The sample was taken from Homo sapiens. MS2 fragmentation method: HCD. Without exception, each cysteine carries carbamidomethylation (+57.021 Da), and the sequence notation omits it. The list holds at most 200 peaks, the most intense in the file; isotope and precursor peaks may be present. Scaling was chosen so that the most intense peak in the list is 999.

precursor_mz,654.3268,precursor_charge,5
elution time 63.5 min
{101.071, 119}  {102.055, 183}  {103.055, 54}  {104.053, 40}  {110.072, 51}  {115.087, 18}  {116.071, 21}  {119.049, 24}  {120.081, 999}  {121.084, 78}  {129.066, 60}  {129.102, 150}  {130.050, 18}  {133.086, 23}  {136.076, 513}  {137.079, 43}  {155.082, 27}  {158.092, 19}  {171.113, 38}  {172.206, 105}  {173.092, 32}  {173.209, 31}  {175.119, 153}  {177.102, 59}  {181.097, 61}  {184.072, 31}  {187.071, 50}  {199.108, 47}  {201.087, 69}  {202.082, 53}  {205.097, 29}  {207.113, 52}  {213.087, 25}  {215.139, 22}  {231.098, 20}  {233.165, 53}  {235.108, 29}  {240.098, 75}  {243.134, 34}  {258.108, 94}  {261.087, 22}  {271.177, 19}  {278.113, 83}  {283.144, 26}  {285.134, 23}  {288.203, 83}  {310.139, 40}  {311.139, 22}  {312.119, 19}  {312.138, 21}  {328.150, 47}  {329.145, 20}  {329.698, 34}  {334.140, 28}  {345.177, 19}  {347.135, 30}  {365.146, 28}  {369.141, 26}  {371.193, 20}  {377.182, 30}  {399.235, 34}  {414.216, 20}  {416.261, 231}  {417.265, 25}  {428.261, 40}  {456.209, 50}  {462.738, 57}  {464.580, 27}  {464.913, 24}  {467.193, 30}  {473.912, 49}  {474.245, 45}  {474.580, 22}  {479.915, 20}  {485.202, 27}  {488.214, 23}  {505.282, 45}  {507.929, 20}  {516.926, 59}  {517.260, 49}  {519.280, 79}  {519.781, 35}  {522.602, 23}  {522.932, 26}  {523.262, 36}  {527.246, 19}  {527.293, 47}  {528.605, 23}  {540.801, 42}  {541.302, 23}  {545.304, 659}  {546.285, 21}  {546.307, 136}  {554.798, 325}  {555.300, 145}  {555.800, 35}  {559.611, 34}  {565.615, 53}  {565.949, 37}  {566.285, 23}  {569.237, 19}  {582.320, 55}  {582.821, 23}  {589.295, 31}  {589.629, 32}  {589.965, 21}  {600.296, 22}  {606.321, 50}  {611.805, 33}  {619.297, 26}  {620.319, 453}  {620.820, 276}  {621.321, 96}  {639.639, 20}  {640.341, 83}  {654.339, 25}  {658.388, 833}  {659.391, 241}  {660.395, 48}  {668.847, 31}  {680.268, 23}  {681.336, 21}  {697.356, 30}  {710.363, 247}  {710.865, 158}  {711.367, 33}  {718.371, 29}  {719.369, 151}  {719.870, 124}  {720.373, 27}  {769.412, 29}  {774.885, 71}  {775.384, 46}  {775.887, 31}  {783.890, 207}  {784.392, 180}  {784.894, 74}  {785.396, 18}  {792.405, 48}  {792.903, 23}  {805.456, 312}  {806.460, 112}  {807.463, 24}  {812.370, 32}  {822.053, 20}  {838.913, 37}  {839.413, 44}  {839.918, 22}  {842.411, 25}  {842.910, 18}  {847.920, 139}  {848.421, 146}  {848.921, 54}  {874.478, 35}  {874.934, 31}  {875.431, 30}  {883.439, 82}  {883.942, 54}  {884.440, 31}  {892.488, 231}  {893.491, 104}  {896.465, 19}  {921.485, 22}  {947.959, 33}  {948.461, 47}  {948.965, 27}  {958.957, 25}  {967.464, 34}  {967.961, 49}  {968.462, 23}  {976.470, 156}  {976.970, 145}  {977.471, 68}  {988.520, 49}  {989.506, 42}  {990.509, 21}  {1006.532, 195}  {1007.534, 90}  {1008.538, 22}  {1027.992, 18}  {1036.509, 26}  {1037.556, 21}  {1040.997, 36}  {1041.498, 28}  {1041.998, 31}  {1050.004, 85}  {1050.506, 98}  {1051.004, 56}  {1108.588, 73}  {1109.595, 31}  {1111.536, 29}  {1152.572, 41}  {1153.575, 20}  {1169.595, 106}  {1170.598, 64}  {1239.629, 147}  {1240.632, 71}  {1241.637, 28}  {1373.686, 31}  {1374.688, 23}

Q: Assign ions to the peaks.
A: imm. F at 120.081, y5 at 658.388, y4 at 545.304, imm. Y at 136.076, b11²⁺ at 620.319, b10²⁺ at 554.798, y6 at 805.456, b11²⁺ 13C at 620.820, b13-H2O²⁺ at 710.363, y5 13C at 659.391, y7 at 892.488, y3 at 416.261, b14²⁺ at 783.890, y8 at 1006.532, imm. E at 102.055, b14²⁺ 13C at 784.392, b13-H2O²⁺ 13C at 710.865, b18²⁺ at 976.470, y1 at 175.119, b13²⁺ at 719.369, b11 at 1239.629, b15²⁺ 13C at 848.421, b18²⁺ 13C at 976.970, b10²⁺ 13C at 555.300, b15²⁺ at 847.920, y4 13C at 546.307, b13²⁺ 13C at 719.870, imm. Q at 101.071, y6 13C at 806.460, y9 at 1169.595, y7 13C at 893.491, b19²⁺ 13C at 1050.506, b11²⁺ 13C2 at 621.321, int EQ at 258.108, y8 13C at 1007.534, b19²⁺ at 1050.004, b6 at 640.341, y2 at 288.203, int YN at 278.113, b16²⁺ at 883.439, b9²⁺ at 519.280, imm. F 13C at 121.084, int EQ-H2O at 240.098, b14²⁺ 13C2 at 784.894, b10 at 1108.588, b11 13C at 1240.632, b14-H2O²⁺ at 774.885, int AE at 201.087, b18²⁺ 13C2 at 977.471, y9 13C at 1170.598, int PT-H2O at 181.097, int GF-CO at 177.102, b8²⁺ at 462.738, b19²⁺ 13C2 at 1051.004, b15²⁺ 13C2 at 848.921, b16²⁺ 13C at 883.942, b15³⁺ at 565.615, int NS at 202.082, int SF-CO at 207.113, imm. H at 110.072, int EG at 187.071, int PTEQ at 456.209, b18-NH3²⁺ at 967.961, y8-H2O at 988.520, y5 13C2 at 660.395, b17²⁺ 13C at 948.461, int PT at 199.108, int PTE at 328.150, y4-H2O at 527.293, b14-H2O²⁺ 13C at 775.384, b15-NH3²⁺ at 839.413, imm. Y 13C at 137.079, y8-NH3 at 989.506, y9-NH3 at 1152.572, int PTE-H2O at 310.139, b4 at 428.261, imm. M at 104.053, int PT-CO at 171.113, b15-H2O²⁺ at 838.913, b15³⁺ 13C at 565.949, b14³⁺ 13C at 523.262, b19-H2O²⁺ at 1040.997, b9²⁺ 13C at 519.781, y7-H2O at 874.478, b10²⁺ 13C2 at 555.800, int LE at 243.134, y3-NH3 at 399.235, y5²⁺ at 329.698, b18-H2O²⁺ at 967.464, b11-NH3²⁺ at 611.805, b13-H2O²⁺ 13C2 at 711.367, b17²⁺ at 947.959, int AE-CO at 173.092, b16³⁺ 13C at 589.629, b14-H2O²⁺ 13C2 at 775.887, b10 13C at 1109.595, b16³⁺ at 589.295, b12²⁺ at 668.847, int NS-H2O at 184.072, b19-H2O²⁺ 13C2 at 1041.998, y11 at 1373.686, b16²⁺ 13C2 at 884.440, int YNS-H2O at 347.135, int SF at 235.108, int GF at 205.097, b11 13C2 at 1241.637, int YNS at 365.146, b19-H2O²⁺ 13C at 1041.498, int EGF at 334.140, b17²⁺ 13C2 at 948.965, b13²⁺ 13C2 at 720.373, b3-NH3 at 283.144, b14³⁺ at 522.932, int PD at 213.087, y3 13C at 417.265, y14-H2O²⁺ at 842.411, y6 13C2 at 807.463, b15³⁺ 13C2 at 566.285, b18-NH3²⁺ 13C at 968.462, int FH at 285.134, y11 13C at 1374.688, int FY at 311.139, b15-NH3²⁺ 13C at 839.918, y8 13C2 at 1008.538, int LE-CO at 215.139, int PDFHLA at 681.336, y8-NH3 13C at 990.509, b9 at 1037.556, b10-NH3²⁺ at 546.285, b16³⁺ 13C2 at 589.965, int LEQ at 371.193, y9-NH3 13C at 1153.575, int EQA at 329.145, b13³⁺ at 479.915, int TE at 231.098, y2-NH3 at 271.177, int PTEQA at 527.246, y1-NH3 at 158.092, b14²⁺ 13C3 at 785.396, y14-H2O²⁺ 13C at 842.910

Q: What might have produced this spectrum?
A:
* KGNKPDFHLAMPTEQAEGFYNSFLEQLR (99%)